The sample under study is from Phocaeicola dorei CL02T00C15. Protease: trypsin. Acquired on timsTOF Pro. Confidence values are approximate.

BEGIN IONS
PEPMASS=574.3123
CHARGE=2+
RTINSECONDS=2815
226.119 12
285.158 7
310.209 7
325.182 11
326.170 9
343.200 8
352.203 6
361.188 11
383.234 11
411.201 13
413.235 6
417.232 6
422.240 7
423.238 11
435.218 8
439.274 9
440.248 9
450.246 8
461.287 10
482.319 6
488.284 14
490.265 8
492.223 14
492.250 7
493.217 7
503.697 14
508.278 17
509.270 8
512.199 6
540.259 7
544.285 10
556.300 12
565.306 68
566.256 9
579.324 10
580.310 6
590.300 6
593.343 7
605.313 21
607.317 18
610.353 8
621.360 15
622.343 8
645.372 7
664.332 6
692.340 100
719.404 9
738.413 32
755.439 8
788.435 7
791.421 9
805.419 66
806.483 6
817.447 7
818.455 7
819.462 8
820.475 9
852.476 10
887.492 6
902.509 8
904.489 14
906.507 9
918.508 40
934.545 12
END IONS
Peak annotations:
m/z 325.182: b3-H2O
m/z 326.170: b3-NH3
m/z 343.200: b3
m/z 361.188: y3
m/z 492.223: y4
m/z 565.306: parent-H2O²⁺
m/z 605.313: y5
m/z 692.340: y6
m/z 805.419: y7
m/z 918.508: y8
Best hit: QTILSLMGER
Confidence: 0.99
Not ruled out: none in contention
Mods: none
Theoretical neutral mass: 1146.6067 Da
Precursor mass error: +2.9 ppm
Intensity explained: 41%
Backbone bonds with an ion: 6 of 9
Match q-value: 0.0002